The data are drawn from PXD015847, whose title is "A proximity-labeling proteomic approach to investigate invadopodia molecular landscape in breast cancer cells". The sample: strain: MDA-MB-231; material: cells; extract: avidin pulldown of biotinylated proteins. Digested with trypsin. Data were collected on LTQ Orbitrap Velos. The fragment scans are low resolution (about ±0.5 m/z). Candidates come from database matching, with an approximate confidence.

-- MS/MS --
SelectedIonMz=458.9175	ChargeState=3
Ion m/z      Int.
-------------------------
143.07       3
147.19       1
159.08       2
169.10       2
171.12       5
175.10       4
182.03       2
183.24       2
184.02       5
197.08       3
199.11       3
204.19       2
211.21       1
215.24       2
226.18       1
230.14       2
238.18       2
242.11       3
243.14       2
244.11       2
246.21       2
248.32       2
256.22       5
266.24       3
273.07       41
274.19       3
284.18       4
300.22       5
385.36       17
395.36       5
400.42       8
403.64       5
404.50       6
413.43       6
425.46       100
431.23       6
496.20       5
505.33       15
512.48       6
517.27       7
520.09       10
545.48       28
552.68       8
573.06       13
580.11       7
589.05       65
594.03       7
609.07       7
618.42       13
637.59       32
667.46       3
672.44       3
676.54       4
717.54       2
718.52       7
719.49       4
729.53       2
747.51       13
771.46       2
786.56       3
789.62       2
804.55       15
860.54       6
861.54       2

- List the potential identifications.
  TPSNE[Carbamidomethyl]LYKPLR
Match probability: 0.85

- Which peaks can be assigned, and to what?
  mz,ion
171.12,a2
175.10,y1
199.11,b2
385.36,y3
395.36,y6++
425.46,y10+++
545.48,y8++
589.05,y9++
637.59,y10++
676.54,y5